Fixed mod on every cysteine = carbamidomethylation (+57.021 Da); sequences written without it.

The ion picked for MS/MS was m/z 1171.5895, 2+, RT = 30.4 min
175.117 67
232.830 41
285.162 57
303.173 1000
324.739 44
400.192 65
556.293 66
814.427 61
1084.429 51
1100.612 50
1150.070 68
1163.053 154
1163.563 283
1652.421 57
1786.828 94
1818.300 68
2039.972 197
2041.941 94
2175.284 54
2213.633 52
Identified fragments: 175.117 is y1; 285.162 is y2-H2O; 303.173 is y2; 400.192 is b3; 556.293 is b4; 814.427 is y7; 1163.053 is parent-NH3^2; 1163.563 is parent-NH3^2+i; 2039.972 is b18
Leading candidate: YVHRPLQTQCSASPVVTDQR 0.90
Mods: only the fixed ones
Share of listed intensity explained: 74%
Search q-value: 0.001
Species: Arabidopsis thaliana
Residues whose order the peaks leave open: Y1-H3, P5-S13, P14-D18

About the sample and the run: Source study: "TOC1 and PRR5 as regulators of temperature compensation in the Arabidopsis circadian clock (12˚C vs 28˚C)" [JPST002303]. The sample is from Arabidopsis thaliana. The peptides result from digestion with trypsin. Spectra from Orbitrap Exploris 480, fragmentation method HCD.